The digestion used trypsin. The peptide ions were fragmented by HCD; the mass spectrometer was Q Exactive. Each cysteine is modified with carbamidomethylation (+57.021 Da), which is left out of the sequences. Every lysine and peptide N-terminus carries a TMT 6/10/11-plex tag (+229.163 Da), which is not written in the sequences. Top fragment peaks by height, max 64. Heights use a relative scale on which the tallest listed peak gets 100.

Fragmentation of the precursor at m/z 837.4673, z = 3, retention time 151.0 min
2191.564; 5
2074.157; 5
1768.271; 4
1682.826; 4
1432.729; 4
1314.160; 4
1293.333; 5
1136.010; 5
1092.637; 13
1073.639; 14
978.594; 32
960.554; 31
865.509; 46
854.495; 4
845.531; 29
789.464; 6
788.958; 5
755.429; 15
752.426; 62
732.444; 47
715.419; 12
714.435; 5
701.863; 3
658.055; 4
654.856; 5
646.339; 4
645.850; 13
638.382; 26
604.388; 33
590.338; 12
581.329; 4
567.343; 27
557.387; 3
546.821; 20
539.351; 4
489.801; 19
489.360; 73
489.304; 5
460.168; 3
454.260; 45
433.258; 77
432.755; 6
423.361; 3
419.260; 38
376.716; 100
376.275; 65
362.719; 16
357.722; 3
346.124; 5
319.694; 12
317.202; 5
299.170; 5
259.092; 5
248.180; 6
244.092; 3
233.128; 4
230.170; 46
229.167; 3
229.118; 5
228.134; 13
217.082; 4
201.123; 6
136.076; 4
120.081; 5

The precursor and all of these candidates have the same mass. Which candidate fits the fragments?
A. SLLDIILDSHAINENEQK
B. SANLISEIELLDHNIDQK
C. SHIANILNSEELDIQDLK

The answer is SHIANILNSEELDIQDLK, option C. The matched b and y ions number 2 for A, 3 for B and 22 for C.

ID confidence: firm
Fragment matches: 376.275 -> y1, 489.360 -> y2, 604.388 -> y3, 732.444 -> y4, 845.531 -> y5, 960.554 -> y6, 1073.639 -> y7, 317.202 -> b1, 454.260 -> b2, 567.343 -> b3, 638.382 -> b4, 319.694 -> b4²⁺, 752.426 -> b5, 376.716 -> b5²⁺, 865.509 -> b6, 433.258 -> b6²⁺, 978.594 -> b7, 489.801 -> b7²⁺, 1092.637 -> b8, 546.821 -> b8²⁺, 590.338 -> b9²⁺, 654.856 -> b10²⁺, 714.435 -> y4-H2O, 715.419 -> y4-NH3, 357.722 -> y4-H2O²⁺, 581.329 -> b9-H2O²⁺, 645.850 -> b10-H2O²⁺, 646.339 -> b10-NH3²⁺, 539.351 -> a3, 201.123 -> int. LD-CO, 217.082 -> int. SE, 228.134 -> int. NI, 229.118 -> int. LD, 244.092 -> int. QD, 259.092 -> int. EE, 299.170 -> int. IAN, 346.124 -> int. SEE, 460.168 -> int. NSEE, 230.170 -> cleaved tag